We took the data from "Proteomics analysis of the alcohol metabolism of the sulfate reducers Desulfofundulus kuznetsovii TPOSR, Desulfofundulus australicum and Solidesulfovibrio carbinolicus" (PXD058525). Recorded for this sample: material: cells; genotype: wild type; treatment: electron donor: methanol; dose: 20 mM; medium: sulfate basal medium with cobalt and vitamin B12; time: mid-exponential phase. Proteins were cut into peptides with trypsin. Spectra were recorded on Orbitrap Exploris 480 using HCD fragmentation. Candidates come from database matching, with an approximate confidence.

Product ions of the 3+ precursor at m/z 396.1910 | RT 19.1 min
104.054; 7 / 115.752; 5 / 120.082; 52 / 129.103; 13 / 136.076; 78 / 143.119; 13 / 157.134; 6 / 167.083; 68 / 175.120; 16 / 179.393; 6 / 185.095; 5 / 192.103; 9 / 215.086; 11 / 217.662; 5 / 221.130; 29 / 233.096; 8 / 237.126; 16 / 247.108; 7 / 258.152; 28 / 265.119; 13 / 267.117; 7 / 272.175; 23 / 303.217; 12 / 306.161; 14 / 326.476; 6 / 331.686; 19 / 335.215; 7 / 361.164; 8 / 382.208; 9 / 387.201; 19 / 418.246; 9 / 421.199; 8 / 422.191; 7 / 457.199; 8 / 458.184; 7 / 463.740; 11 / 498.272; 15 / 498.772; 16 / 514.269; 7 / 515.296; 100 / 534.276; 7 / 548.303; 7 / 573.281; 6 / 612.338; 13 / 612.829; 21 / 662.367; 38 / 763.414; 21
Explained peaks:
  303.217 y2
  418.246 y3
  515.296 y4
  258.152 y4 2+
  662.367 y5
  331.686 y5 2+
  763.414 y6
  382.208 y6 2+
  463.740 y7 2+
  129.103 y1-H2O
  498.272 y4-NH3
  233.096 a2
  237.126 YT-CO internal
  247.108 YT-H2O internal
  265.119 YT internal
  104.054 imm. M
  120.082 imm. F
  136.076 imm. Y
Candidate: EMYTFPDRK - secure
Modified residues: none
Molecular formula: C53H79N13O16S
Calculated mass: 1185.5488 Da
Precursor error: +2.0 ppm
Share of listed intensity explained: 55%
Bonds covered: 6 of 8
Residues whose order the peaks leave open: E1-M2, R8-K9